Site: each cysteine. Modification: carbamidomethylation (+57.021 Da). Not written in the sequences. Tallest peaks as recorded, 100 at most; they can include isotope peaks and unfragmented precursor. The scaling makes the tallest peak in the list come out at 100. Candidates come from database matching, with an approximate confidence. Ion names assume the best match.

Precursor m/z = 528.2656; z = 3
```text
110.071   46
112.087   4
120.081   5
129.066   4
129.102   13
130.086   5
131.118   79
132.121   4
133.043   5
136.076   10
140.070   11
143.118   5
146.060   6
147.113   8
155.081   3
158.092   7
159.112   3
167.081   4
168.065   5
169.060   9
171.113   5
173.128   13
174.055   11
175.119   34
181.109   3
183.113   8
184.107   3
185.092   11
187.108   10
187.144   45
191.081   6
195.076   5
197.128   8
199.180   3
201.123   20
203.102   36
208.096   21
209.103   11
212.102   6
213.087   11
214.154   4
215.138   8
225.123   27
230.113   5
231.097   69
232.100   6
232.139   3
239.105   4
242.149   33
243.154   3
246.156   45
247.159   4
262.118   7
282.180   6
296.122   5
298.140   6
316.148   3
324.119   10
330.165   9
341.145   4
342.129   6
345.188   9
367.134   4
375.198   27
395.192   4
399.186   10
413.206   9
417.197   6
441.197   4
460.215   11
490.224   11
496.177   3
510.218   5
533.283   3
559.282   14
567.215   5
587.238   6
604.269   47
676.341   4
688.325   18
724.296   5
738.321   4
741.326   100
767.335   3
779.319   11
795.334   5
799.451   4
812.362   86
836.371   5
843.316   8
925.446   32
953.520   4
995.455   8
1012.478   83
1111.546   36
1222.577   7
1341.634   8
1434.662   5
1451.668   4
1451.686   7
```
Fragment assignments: 175.119 (y1 +R) | 246.156 (y2 +A) | 375.198 (y3 +E) | 490.224 (y4 +D) | 604.269 (y5 +N) | 741.326 (y6 +H) | 812.362 (y7 +A) | 925.446 (y8 +L) | 1012.478 (y9 +S) | 1111.546 (y10 +V) | 1341.634 (y12 +TE) | 242.149 (b2 +LQ) | 158.092 (y1-NH3) | 587.238 (y5-NH3) | 724.296 (y6-NH3) | 795.334 (y7-NH3) | 995.455 (y9-NH3) | 1222.577 (y11-H2O) | 1451.686 (y13-H2O) | 225.123 (b2-NH3) | 214.154 (a2) | 159.112 (internal VS-CO) | 173.128 (internal SL-CO) | 181.109 (internal AH-CO) | 183.113 (internal SL-H2O) | 187.108 (internal VS) | 201.123 (internal SL) | 203.102 (internal TE-CO) | 209.103 (internal AH) | 212.102 (internal QT-H2O) | 213.087 (internal TE-H2O) | 230.113 (internal QT) | 231.097 (internal TE) | 298.140 (internal EVS-H2O) | 316.148 (internal EVS) | 330.165 (internal TEV) | 367.134 (internal HND) | 417.197 (internal TEVS) | 496.177 (internal HNDE) | 110.071 (imm(H)) | 112.087 (imm(R-NH3)) | 232.100 (internal TE isotope) | 243.154 (b2 isotope) | 247.159 (y2 isotope)
Top candidate: LQTEVSLAHNDEAR
Probability: 99%
Modifications: none; Precursor error: +0.2 ppm; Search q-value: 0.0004; Protein: Squamous cell carcinoma antigen recognized by T-cells 3 isoform X1 (LOC118274645, A0A9R0DCK6); Organism: Spodoptera frugiperda; Measured neutral mass: 1581.775 Da; Residues the ladder does not order: L1-Q2, T3-E4

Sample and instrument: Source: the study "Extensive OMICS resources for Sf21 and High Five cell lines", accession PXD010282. Species listed for the study: Spodoptera frugiperda and Trichoplusia ni. Experimental condition: strain: Sf21; material: cells; extract: tryptic peptides, high pH reversed-phase prefractionated; method: MaxQuant Andromeda peak list, HCD FTMS. Protein digestion was performed with trypsin. Fragments with a clear isotope pattern were recalculated as singly charged ions.